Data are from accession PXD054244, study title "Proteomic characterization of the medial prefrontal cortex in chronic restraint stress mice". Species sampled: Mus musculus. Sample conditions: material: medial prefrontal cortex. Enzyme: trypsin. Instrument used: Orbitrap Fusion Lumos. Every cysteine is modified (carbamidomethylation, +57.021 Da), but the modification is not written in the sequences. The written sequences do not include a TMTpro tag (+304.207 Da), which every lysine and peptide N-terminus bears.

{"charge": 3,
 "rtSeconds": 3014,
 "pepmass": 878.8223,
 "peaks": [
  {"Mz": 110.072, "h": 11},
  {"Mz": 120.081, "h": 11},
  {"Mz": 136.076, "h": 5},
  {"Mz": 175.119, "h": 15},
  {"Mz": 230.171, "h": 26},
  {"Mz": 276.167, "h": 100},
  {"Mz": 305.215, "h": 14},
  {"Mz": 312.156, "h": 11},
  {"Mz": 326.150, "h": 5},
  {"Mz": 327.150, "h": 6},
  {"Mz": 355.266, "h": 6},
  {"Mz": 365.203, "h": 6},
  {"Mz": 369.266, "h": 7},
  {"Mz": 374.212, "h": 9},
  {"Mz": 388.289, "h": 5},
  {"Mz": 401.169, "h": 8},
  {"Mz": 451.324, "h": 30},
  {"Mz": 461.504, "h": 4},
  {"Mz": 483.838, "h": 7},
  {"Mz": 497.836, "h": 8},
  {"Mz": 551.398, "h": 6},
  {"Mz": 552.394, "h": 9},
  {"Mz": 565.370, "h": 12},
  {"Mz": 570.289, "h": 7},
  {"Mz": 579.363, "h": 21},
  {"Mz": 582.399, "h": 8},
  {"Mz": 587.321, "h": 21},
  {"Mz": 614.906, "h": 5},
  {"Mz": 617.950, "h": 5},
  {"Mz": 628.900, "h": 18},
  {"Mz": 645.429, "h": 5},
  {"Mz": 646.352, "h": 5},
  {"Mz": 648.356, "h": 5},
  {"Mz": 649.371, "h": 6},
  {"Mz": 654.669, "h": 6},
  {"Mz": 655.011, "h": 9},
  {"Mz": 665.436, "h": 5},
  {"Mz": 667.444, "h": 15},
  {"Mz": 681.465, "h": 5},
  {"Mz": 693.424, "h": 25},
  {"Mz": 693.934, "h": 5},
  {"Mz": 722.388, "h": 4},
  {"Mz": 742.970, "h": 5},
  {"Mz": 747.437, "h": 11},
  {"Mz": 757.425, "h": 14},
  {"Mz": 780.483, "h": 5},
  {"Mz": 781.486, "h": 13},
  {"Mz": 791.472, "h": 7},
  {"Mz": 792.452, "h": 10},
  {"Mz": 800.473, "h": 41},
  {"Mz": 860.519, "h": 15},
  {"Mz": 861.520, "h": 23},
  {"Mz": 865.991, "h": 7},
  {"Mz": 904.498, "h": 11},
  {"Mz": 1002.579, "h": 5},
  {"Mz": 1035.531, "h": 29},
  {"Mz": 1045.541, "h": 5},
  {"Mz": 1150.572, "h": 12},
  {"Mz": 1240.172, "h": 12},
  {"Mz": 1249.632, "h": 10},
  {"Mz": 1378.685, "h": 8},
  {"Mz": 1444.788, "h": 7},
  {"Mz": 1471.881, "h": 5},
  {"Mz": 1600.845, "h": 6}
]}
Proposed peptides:
* KVGTYVEVDMFGLPVDTR - 99%
Elemental formula: C107[13C]14H194N24[15N]4O34S
Theoretical neutral mass: 2633.4384 Da
Error: +2.5 ppm
Matched intensity: 53%
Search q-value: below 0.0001
Peaks accounted for:
175.119,y1
276.167,y2
587.321,y5
757.425,y7
904.498,y8
1035.531,y9
1150.572,y10
1249.632,y11
1378.685,y12
369.266,b1^2+
497.836,b4^2+
579.363,b5^2+
628.900,b6^2+
693.424,b7^2+
742.970,b8^2+
800.473,b9^2+
865.991,b10^2+
570.289,y5-17
791.472,b9-18^2+
312.156,int PVD
120.081,immonium F
136.076,immonium Y
305.215,intact tag